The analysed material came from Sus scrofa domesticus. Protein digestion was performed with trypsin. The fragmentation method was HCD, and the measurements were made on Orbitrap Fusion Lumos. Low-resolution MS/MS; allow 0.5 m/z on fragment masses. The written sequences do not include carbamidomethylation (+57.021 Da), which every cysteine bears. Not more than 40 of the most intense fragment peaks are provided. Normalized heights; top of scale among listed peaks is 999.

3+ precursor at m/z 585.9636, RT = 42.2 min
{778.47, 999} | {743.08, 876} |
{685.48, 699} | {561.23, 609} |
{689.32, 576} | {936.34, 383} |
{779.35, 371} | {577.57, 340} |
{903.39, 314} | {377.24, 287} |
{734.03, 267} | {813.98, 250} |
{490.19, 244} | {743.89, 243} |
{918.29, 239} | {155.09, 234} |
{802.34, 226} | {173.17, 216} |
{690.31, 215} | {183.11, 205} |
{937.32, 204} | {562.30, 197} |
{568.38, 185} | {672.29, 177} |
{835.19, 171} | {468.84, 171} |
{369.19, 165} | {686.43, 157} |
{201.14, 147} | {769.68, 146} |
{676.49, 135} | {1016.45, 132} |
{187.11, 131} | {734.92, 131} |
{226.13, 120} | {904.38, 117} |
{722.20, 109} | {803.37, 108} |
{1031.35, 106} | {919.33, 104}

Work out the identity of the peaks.
  201.14 b2
  377.24 y3
  468.84 b9-H2O^2+
  490.19 y4
  561.23 y5
  562.30 y5 M+1
  568.38 y10-H2O^2+
  577.57 y10^2+
  672.29 y6-NH3
  676.49 y12-H2O^2+
  685.48 y12^2+
  689.32 y6
  722.20 b7-H2O
  734.03 y13-H2O^2+
  743.08 y13^2+
  778.47 y14^2+
  802.34 y7
  803.37 y7 M+1
  813.98 y15^2+
  903.39 y8
  904.38 y8 M+1
  936.34 b9-H2O
  937.32 b9-H2O M+1
  1016.45 y9

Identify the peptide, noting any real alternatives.
EAADSEHLTLQALTEK
ID confidence: very high, 99%

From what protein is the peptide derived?
Cytoskeleton-associated protein 4 (A0A480YZR2), residues 331 to 346 (not unique: other genes encoding it, 2).

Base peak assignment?
m/z 778.47 represents y14^2+, namely the last 14 residues (ADSEHLTLQALTEK), charge 2+.

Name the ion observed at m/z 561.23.
mz=561.23; ion=y5; description=the last 5 residues (ALTEK), charge 1+